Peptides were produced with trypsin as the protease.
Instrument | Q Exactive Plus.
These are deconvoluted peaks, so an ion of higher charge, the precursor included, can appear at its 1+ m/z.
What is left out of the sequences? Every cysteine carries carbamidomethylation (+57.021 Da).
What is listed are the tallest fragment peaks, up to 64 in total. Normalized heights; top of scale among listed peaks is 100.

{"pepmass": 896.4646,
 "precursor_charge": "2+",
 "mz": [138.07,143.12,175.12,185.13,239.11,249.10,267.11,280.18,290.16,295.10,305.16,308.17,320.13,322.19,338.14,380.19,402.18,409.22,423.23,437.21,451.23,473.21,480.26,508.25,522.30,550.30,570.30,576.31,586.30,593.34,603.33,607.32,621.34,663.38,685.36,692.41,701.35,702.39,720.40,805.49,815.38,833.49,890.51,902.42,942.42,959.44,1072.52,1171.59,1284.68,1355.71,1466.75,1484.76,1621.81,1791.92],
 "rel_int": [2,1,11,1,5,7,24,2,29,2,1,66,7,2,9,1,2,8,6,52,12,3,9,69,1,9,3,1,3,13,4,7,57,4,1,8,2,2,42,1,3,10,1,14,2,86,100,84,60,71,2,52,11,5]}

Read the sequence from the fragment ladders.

From precursor m/z 896.4646 and charge 2+, the neutral mass comes to 1790.915 Da.

y ions in order from the C-terminus, measured from water plus a proton (19.018):
y1 175.12: +156.10 = R
y2 322.19: +147.07 = F
y3 423.23: +101.04 = T
y4 570.30: +147.07 = F
y5 701.35: +131.05 = M
y6 815.38: +114.03 = N
y7 902.42: +87.04 = S
y8 959.44: +57.02 = G
y9 1072.52: +113.08 = L/I
y10 1171.59: +99.07 = V
y11 1284.68: +113.09 = L/I
y12 1355.71: +71.03 = A
y13 1484.76: +129.05 = E
y14 1621.81: +137.05 = H
From: last y ion; to: whole peptide (MH+); difference: 170.11 = perhaps A + V, or G + L/I (order unknown)

b series, N-terminal end first, starting from the mass of a proton (1.007):
b 308.17: +307.16 = an open gap
b 437.21: +129.04 = E
b 508.25: +71.04 = A
b 621.34: +113.09 = L/I
b 720.40: +99.06 = V
b 833.49: +113.09 = L/I
b 890.51: +57.02 = G

Reading, N- to C-terminus: (170.11 Da)HEALVLGSNMFTFR (unresolved stretches are given as masses). Read L as L or I.

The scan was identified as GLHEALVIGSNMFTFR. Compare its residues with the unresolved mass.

GL weighs 170.106, for the gap of 170.11.
The peptide's calculated mass is 1790.914 Da.

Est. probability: 99%
Annotated peaks:
1072.52: y9
959.44: y8
1171.59: y10
1355.71: y12
508.25: b5
308.17: b3
1284.68: y11
621.34: b6
1484.76: y13
437.21: b4
720.40: b7
290.16: b3-H2O
267.11: int HE
902.42: y7
593.34: a6
451.23: int LHEA
1621.81: y14
175.12: y1
833.49: b8
338.14: int HEA
480.26: a5
409.22: a4
692.41: a7
320.13: int HEA-H2O
249.10: int HE-H2O
423.23: y3
239.11: int HE-CO
1791.92: prec
603.33: b6-H2O
815.38: y6
570.30: y4
586.30: y10^2+
702.39: b7-H2O
1466.75: y13-H2O
701.35: y5
322.19: y2
280.18: a3
942.42: y8-NH3
143.12: a2
305.16: y2-NH3
890.51: b9
805.49: a8
185.13: int AL
380.19: int LHE